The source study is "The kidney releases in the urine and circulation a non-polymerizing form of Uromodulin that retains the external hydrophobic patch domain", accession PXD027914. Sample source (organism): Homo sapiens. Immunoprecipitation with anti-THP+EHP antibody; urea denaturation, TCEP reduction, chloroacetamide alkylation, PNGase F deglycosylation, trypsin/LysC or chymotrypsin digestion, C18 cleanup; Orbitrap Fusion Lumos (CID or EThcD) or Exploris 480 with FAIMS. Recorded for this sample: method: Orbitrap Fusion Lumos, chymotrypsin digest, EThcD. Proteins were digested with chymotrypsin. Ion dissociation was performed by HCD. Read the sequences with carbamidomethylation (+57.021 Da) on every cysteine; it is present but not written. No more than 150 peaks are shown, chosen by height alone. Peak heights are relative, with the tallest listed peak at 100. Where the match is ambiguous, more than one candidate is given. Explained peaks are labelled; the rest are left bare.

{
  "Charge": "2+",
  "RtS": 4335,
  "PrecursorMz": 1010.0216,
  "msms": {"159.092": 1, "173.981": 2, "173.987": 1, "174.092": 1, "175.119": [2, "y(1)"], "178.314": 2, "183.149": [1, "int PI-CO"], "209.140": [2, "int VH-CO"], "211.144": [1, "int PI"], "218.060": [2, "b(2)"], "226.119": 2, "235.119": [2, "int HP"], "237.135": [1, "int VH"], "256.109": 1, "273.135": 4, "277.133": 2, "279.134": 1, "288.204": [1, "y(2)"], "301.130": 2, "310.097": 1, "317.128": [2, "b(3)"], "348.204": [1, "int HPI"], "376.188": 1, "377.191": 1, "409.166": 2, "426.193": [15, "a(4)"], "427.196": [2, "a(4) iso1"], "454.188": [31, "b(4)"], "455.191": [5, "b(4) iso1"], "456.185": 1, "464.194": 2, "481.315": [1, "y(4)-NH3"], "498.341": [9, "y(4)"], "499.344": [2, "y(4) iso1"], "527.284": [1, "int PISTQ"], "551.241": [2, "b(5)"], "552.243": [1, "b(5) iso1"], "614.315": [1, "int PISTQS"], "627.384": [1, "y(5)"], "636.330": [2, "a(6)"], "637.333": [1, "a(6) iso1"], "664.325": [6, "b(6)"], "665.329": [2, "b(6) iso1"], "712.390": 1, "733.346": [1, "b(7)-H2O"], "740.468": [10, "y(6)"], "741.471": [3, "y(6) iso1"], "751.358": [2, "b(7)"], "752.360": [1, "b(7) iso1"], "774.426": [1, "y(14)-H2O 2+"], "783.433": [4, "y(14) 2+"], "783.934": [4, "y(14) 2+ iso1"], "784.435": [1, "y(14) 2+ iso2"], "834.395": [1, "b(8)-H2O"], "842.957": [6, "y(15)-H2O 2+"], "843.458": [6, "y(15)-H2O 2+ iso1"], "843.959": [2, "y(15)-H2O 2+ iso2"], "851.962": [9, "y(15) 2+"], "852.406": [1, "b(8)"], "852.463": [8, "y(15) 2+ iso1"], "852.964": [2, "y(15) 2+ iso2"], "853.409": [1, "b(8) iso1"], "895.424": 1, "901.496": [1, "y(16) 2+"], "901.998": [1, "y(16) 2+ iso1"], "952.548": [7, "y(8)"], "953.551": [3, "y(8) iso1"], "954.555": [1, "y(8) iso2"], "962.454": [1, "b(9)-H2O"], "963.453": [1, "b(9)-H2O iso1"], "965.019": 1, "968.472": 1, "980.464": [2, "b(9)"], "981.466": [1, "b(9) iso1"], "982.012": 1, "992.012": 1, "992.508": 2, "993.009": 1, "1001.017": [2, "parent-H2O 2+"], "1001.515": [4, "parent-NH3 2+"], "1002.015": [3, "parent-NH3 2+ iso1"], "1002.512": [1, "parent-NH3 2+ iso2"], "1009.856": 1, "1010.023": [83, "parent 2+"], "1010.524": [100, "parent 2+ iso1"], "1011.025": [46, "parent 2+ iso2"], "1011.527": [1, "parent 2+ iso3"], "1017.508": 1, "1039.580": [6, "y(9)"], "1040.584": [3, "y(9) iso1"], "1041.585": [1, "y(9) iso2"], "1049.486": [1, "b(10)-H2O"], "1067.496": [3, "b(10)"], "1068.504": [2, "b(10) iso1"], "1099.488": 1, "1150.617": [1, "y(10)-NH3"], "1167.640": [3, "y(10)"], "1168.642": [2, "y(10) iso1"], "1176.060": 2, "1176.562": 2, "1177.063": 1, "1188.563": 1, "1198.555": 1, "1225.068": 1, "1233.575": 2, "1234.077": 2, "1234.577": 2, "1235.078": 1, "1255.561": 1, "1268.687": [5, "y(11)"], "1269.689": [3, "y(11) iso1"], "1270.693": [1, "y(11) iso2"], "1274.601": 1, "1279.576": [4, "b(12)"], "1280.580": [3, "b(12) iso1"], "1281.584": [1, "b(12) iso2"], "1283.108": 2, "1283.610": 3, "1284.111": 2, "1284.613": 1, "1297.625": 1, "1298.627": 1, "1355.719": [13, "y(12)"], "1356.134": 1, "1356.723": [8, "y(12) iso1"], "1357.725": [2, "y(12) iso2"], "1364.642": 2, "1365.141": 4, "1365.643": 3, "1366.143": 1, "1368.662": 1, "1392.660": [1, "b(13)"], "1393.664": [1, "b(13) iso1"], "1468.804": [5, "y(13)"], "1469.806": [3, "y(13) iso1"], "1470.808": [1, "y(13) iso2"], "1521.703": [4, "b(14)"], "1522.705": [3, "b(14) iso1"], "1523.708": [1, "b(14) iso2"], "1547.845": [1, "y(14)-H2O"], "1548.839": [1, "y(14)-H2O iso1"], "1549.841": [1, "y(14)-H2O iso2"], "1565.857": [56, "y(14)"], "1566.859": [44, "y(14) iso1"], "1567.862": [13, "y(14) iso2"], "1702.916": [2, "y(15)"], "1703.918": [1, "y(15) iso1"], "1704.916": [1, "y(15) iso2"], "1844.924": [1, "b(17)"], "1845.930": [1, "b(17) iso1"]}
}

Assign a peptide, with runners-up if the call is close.
GCVHPISTQSPDLEPILR [0.99]

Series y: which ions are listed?
y1, y2, y4, y5, y6, y8, y9, y10, y11, y12, y13, y14, y15 and y16.

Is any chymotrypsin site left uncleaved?
2; cleavage was missed after L13 and L17.

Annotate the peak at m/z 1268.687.
That's y(11) at m/z 1268.687, in other words the last 11 residues (TQSPDLEPILR), charge 1+.